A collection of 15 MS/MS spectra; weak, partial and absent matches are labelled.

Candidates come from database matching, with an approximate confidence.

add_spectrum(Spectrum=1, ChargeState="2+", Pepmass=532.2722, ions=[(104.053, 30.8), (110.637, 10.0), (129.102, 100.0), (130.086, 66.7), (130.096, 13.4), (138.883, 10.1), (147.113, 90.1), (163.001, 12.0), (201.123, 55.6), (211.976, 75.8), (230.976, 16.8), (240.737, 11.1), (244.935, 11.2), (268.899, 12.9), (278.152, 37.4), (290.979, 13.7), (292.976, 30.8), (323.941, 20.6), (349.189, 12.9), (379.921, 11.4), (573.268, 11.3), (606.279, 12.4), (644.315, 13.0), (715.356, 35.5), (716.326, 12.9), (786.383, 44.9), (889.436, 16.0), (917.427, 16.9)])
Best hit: RC[+71.0371]ELAAAMK
Confidence in the match: 0.80
Other candidates: none close
What each peak is: 104.053 = immonium M | 129.102 = y1-H2O | 130.086 = y1-NH3 | 147.113 = y1 | 278.152 = y2 | 349.189 = y3 | 644.315 = b5 | 715.356 = b6 | 786.383 = b7 | 889.436 = y8-H2O | 917.427 = b8

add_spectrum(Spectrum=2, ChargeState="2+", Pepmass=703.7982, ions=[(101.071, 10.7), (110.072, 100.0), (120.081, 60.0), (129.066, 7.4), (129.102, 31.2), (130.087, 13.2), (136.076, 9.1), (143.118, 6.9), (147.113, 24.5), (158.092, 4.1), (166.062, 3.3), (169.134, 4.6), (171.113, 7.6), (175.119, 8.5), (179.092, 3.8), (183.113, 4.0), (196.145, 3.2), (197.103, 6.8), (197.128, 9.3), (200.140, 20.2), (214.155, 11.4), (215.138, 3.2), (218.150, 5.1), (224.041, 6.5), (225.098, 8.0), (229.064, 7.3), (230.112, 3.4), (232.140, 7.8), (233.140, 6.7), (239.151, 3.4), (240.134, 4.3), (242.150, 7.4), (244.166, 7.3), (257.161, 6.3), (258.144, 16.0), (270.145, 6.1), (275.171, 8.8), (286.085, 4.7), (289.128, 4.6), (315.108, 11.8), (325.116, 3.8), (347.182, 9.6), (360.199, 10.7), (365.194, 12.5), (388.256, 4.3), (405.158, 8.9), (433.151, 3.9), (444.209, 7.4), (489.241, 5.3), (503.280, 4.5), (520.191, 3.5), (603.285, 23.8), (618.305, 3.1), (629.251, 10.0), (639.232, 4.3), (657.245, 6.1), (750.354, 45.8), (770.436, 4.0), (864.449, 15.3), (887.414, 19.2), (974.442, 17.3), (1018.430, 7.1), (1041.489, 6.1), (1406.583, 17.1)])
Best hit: MN(-17.03)GFSHFNEQGR
Confidence in the match: 0.70
Other candidates: none close
What each peak is: 101.071 = immonium Q | 110.072 = immonium H | 120.081 = immonium F | 158.092 = y1-NH3 | 175.119 = y1 | 197.103 = int SH-CO | 225.098 = int SH | 229.064 = b2 | 232.140 = y2 | 286.085 = b3 | 360.199 = y3 | 405.158 = a4 | 433.151 = b4 | 444.209 = y7 2+ | 489.241 = y4 | 520.191 = b5 | 603.285 = y5 | 629.251 = a6 | 639.232 = b6-H2O | 657.245 = b6 | 750.354 = y6 | 887.414 = y7 | 974.442 = y8 | 1406.583 = prec

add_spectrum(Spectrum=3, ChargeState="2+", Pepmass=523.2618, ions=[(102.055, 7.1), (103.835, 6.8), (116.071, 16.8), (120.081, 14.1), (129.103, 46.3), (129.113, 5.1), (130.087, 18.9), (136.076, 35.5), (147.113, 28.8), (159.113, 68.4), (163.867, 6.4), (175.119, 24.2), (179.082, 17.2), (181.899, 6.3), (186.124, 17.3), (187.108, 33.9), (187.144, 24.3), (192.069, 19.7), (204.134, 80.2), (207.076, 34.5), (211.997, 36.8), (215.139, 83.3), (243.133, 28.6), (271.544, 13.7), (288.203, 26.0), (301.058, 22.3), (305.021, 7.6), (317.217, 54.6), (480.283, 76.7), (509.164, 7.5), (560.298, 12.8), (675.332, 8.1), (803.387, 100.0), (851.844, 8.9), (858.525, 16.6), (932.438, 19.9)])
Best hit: IEGADE(+14.02)EIR
Confidence in the match: 0.45
Other candidates: IEGADEE(+14.02)IR, 0.45
What each peak is, assuming the first: 102.055 = immonium E | 129.113 = immonium R | 175.119 = y1 | 215.139 = a2 | 243.133 = b2 | 288.203 = y2 | 560.298 = y4 | 675.332 = y5 | 803.387 = y7 | 932.438 = y8

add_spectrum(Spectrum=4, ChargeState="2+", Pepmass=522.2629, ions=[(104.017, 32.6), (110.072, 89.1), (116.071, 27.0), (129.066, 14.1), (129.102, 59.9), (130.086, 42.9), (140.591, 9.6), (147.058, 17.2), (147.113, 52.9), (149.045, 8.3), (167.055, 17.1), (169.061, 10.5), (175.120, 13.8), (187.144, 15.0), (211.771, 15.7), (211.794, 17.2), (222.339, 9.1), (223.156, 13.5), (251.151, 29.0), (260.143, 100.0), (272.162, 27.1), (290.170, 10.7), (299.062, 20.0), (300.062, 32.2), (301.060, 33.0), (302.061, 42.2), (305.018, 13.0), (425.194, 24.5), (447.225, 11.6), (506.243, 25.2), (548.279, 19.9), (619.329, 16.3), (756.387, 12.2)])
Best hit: C[+71.0371]IHLSEE[+14.0157]K
Confidence in the match: 0.40
Other candidates: none close
What each peak is: 110.072 = immonium H | 129.102 = y1-H2O | 130.086 = y1-NH3 | 147.058 = a1 | 147.113 = y1 | 223.156 = int IH-CO | 251.151 = int IH | 260.143 = a2 | 272.162 = y2-H2O | 290.170 = y2 | 425.194 = b3 | 506.243 = y4 | 619.329 = y5 | 756.387 = y6

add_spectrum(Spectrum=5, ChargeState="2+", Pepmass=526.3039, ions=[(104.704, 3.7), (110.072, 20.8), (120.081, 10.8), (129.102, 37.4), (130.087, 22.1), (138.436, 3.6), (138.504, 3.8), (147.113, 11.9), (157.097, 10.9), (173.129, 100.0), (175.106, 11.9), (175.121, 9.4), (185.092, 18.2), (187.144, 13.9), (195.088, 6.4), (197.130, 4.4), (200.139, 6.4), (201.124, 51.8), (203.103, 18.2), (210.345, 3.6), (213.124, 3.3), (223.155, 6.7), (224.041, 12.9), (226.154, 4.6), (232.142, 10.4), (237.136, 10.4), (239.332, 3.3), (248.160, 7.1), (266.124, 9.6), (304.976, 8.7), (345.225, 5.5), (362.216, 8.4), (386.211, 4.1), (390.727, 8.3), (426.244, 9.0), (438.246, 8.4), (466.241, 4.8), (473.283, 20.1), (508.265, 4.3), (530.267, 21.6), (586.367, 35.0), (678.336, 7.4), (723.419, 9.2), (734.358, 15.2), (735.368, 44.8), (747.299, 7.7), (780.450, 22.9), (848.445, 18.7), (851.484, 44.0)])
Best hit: SLAGHLQLGR
Confidence in the match: 0.99
Other candidates: none close
What each peak is: 110.072 = immonium H | 173.129 = a2 | 175.121 = y1 | 195.088 = int GH | 201.124 = b2 | 232.142 = y2 | 266.124 = int AGH | 345.225 = y3 | 362.216 = y6 2+ | 390.727 = y7 2+ | 426.244 = y8 2+ | 438.246 = a5 | 466.241 = b5 | 473.283 = y4 | 586.367 = y5 | 723.419 = y6 | 780.450 = y7 | 851.484 = y8

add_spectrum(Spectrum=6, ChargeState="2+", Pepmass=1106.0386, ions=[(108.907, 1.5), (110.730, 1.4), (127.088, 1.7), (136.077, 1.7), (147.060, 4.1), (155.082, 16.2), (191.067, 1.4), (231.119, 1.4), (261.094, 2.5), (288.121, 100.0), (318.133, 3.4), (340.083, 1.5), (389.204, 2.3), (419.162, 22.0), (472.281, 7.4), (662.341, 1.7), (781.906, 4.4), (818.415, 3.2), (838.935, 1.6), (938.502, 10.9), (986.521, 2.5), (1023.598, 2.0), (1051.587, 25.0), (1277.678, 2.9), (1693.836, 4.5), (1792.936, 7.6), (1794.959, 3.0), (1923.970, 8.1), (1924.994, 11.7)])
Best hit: TTDVTGIIHLPEGVEMVMPGD
Confidence in the match: 0.90
Other candidates: none close
What each peak is: 127.088 = int PG-CO | 155.082 = int PG | 191.067 = y2 | 231.119 = int MV | 261.094 = int EM | 288.121 = y3 | 318.133 = b3 | 419.162 = y4 | 781.906 = b15 2+ | 938.502 = b9 | 1051.587 = b10 | 1277.678 = b12 | 1693.836 = b16 | 1792.936 = b17 | 1923.970 = b18

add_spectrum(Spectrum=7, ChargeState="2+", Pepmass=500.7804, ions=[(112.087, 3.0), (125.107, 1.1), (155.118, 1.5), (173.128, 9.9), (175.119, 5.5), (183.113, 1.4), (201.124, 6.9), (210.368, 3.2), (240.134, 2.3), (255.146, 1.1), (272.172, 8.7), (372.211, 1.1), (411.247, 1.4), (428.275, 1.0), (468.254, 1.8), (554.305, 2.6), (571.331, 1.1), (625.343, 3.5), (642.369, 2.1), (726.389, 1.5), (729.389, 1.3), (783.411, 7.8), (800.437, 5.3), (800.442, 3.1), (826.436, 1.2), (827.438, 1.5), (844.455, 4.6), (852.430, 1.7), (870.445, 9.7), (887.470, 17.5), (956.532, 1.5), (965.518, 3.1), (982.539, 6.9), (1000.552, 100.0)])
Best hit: LSGTAE(+14.02)RPR
Confidence in the match: 0.90
Other candidates: none close
What each peak is: 112.087 = immonium R-NH3 | 173.128 = a2 | 175.119 = y1 | 183.113 = b2-H2O | 201.124 = b2 | 240.134 = b3-H2O | 255.146 = y2-NH3 | 272.172 = y2 | 372.211 = y6 2+ | 411.247 = y3-NH3 | 428.275 = y3 | 468.254 = int AE(+14.02)RP | 554.305 = y4-NH3 | 571.331 = y4 | 625.343 = y5-NH3 | 642.369 = y5 | 726.389 = y6-NH3 | 729.389 = b7 | 783.411 = y7-NH3 | 800.437 = y7 | 826.436 = b8 | 870.445 = y8-NH3 | 887.470 = y8 | 1000.552 = prec

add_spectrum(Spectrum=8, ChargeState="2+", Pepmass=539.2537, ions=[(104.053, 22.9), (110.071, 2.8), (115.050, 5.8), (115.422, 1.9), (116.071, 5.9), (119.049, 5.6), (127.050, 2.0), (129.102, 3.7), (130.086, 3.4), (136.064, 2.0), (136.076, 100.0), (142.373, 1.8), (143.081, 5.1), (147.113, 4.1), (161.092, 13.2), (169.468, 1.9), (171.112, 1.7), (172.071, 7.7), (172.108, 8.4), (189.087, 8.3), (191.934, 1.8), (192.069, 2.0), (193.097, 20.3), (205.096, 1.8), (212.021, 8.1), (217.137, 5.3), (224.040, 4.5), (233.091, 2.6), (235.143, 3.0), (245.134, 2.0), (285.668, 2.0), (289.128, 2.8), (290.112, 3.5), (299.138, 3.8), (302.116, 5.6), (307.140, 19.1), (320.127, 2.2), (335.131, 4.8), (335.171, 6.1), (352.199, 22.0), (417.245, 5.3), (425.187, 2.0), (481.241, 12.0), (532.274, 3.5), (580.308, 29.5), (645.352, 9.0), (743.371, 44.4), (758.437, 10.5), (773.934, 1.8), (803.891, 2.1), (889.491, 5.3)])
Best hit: GGGYYVEYR(+14.02)
Confidence in the match: 0.90
Other candidates: none close
What each peak is: 115.050 = b2 | 136.076 = immonium Y | 172.071 = b3 | 172.108 = y1-NH3 | 307.140 = a4 | 335.131 = b4 | 335.171 = y2-NH3 | 352.199 = y2 | 481.241 = y3 | 580.308 = y4 | 743.371 = y5

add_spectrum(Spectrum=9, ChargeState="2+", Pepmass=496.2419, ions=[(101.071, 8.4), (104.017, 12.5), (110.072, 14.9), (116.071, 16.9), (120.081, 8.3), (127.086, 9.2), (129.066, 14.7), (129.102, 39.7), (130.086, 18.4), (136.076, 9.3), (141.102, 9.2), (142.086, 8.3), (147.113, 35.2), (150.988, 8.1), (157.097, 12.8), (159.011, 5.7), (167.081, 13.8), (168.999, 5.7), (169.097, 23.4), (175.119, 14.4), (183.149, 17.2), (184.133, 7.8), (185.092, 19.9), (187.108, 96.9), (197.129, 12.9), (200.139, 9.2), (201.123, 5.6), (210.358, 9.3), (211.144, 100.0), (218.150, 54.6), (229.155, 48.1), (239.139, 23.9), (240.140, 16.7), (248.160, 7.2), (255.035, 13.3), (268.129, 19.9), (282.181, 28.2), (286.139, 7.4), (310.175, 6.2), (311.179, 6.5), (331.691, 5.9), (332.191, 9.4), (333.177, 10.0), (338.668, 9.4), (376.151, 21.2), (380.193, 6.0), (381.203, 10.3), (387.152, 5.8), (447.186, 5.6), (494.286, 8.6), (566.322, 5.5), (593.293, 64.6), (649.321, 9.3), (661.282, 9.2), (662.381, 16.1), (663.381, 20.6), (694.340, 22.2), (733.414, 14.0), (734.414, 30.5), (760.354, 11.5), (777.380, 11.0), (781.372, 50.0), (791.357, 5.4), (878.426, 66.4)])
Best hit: DVQDE(+14.02)MLK
Confidence in the match: 0.25
Other candidates: DVQD(+14.02)EMLK, 0.15
What each peak is, assuming the first: 101.071 = immonium Q | 129.102 = y1-H2O | 130.086 = y1-NH3 | 147.113 = y1 | 187.108 = a2 | 380.193 = y6-H2O 2+ | 649.321 = y5 | 760.354 = y6-NH3 | 777.380 = y6

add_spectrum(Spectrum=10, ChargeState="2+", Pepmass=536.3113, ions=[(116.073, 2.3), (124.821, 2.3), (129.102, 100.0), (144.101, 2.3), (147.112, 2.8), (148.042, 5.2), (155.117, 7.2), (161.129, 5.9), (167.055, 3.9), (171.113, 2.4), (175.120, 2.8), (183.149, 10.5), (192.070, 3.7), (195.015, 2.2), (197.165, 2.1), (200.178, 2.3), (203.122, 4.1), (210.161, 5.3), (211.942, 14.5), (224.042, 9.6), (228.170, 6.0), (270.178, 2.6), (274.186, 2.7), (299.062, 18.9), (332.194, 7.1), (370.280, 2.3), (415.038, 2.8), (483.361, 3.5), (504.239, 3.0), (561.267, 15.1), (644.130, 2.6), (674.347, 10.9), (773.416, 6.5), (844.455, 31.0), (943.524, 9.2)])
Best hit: no confident match

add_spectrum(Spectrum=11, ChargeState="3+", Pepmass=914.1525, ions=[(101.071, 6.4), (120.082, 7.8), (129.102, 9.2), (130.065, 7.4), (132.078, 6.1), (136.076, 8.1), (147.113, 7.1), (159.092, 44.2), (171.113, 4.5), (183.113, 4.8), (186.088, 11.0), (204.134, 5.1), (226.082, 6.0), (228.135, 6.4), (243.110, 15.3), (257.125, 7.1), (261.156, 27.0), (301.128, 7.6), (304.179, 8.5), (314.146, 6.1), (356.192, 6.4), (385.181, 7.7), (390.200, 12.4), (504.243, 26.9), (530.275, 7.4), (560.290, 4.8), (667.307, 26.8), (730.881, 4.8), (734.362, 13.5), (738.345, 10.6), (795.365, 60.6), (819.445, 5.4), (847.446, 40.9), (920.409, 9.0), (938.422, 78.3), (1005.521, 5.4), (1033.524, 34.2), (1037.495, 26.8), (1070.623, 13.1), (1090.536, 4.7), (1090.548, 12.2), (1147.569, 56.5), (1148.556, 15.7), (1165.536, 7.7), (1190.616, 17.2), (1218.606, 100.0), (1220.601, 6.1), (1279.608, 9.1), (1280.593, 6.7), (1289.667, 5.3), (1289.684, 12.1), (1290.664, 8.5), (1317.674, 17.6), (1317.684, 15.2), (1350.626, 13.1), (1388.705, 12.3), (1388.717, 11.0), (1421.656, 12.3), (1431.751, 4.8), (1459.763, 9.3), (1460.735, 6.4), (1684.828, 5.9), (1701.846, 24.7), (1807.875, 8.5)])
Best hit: VTEEGNLVQLANLNC[+71.0371]PGQIVISGTAK as its M+1 isotope
Confidence in the match: 0.35
Other candidates: none close
What each peak is: 101.071 = immonium Q | 129.102 = y1-H2O | 147.113 = y1 | 183.113 = b2-H2O | 1070.623 = y11

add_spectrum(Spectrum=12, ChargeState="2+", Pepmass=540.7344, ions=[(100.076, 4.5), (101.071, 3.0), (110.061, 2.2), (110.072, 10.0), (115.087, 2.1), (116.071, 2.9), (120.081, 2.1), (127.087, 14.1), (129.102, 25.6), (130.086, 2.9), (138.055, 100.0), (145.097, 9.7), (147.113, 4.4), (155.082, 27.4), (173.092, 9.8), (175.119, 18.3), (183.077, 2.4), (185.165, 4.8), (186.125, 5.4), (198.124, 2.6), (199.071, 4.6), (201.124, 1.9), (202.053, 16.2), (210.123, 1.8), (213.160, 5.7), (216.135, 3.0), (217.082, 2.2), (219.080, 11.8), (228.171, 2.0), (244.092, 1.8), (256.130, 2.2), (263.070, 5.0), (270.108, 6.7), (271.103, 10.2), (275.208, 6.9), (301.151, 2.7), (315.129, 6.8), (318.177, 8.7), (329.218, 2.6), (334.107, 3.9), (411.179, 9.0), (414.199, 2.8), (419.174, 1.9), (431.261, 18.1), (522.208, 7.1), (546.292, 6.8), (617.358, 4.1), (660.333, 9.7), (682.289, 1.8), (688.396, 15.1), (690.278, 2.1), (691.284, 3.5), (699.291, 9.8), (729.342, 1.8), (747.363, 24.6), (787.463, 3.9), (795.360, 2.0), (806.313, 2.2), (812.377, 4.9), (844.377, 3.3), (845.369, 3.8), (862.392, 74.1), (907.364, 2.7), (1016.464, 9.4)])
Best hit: AM(+15.99)DSNDLE(+14.02)R
Confidence in the match: 0.90
Other candidates: none close
What each peak is: 155.082 = b2-CH4SO | 175.119 = y1 | 219.080 = b2 | 270.108 = b3-CH4SO | 301.151 = y2-NH3 | 318.177 = y2 | 334.107 = b3 | 431.261 = y3 | 546.292 = y4 | 660.333 = y5 | 699.291 = b7-CH4SO | 747.363 = y6 | 844.377 = y7-H2O | 845.369 = y7-NH3 | 862.392 = y7

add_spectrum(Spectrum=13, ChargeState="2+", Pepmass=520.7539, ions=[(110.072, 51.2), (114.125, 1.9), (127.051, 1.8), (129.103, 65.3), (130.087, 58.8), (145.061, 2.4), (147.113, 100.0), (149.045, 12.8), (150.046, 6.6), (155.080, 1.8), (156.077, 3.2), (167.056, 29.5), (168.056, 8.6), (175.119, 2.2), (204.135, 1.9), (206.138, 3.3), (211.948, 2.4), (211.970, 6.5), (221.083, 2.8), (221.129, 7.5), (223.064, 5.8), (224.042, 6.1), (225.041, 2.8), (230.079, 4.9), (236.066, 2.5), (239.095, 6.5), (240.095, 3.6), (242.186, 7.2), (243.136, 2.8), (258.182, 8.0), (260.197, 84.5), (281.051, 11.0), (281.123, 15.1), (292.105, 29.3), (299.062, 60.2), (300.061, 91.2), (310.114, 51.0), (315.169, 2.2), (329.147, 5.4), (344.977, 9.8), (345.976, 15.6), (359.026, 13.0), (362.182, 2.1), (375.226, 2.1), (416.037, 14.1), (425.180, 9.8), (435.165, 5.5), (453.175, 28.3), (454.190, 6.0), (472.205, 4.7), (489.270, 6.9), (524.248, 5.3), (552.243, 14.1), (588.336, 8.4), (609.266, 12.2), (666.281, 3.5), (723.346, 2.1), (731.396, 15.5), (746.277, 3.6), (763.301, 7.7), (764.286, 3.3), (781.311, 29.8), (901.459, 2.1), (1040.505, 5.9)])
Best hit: GDHE(+14.02)VNDIK
Confidence in the match: 0.90
Other candidates: none close
What each peak is: 110.072 = immonium H | 129.103 = y1-H2O | 130.087 = y1-NH3 | 145.061 = a2 | 147.113 = y1 | 230.079 = int ND | 242.186 = y2-H2O | 243.136 = int E(+14.02)V | 260.197 = y2 | 281.123 = int HE(+14.02) | 292.105 = b3-H2O | 310.114 = b3 | 329.147 = int VND | 375.226 = y3 | 425.180 = a4 | 435.165 = b4-H2O | 453.175 = b4 | 472.205 = int E(+14.02)VND | 489.270 = y4 | 524.248 = a5 | 552.243 = b5 | 588.336 = y5 | 666.281 = b6 | 731.396 = y6 | 763.301 = b7-H2O | 764.286 = b7-NH3 | 781.311 = b7 | 1040.505 = prec

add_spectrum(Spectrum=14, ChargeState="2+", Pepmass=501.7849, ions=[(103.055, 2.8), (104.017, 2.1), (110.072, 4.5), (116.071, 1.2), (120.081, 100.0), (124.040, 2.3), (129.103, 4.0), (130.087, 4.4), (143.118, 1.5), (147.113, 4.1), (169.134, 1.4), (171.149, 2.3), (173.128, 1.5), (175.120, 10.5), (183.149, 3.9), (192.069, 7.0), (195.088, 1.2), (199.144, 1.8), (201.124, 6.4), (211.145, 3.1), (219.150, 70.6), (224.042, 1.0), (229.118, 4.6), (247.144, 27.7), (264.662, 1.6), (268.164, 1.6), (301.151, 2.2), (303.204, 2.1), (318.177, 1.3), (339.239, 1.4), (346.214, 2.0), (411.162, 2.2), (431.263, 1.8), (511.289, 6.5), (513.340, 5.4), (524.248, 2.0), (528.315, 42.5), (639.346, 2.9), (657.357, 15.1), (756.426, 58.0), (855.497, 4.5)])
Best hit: FVVEPLE(+14.02)R
Confidence in the match: 0.90
Other candidates: none close
What each peak is: 120.081 = immonium F | 171.149 = int VV-CO | 175.120 = y1 | 183.149 = int PL-CO | 199.144 = int VV | 201.124 = int VE-CO | 211.145 = int PL | 219.150 = a2 | 229.118 = int VE | 247.144 = b2 | 264.662 = y4 2+ | 301.151 = y2-NH3 | 318.177 = y2 | 346.214 = b3 | 431.263 = y3 | 511.289 = y4-NH3 | 528.315 = y4 | 639.346 = y5-H2O | 657.357 = y5 | 756.426 = y6 | 855.497 = y7

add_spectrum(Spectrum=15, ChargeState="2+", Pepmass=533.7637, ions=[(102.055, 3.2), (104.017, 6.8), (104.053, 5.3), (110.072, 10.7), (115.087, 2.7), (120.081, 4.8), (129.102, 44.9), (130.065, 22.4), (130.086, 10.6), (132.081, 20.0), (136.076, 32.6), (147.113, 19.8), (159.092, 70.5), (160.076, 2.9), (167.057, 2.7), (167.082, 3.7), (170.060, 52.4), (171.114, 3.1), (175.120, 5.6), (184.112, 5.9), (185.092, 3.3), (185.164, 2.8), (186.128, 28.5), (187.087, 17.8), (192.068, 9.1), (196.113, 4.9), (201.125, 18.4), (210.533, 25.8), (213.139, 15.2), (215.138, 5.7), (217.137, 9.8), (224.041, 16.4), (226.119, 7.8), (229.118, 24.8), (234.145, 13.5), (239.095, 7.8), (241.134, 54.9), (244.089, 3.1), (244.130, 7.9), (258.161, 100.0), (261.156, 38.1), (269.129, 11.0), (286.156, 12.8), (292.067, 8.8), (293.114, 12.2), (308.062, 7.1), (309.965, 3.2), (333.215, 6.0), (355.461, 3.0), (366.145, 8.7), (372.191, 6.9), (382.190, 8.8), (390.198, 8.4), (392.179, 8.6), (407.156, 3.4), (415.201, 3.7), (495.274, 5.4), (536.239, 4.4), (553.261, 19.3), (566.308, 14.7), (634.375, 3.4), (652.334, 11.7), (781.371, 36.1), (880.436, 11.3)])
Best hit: unidentified

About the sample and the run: This one is from Bacillus subtilis subsp. subtilis str. 168. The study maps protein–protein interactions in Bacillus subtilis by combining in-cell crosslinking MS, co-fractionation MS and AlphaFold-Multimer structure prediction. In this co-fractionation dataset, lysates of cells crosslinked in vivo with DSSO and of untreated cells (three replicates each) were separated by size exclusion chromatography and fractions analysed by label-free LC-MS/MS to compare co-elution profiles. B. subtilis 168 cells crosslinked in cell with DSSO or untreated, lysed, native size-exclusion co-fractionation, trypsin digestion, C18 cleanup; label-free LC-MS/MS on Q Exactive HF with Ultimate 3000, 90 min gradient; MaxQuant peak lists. Enzyme: trypsin.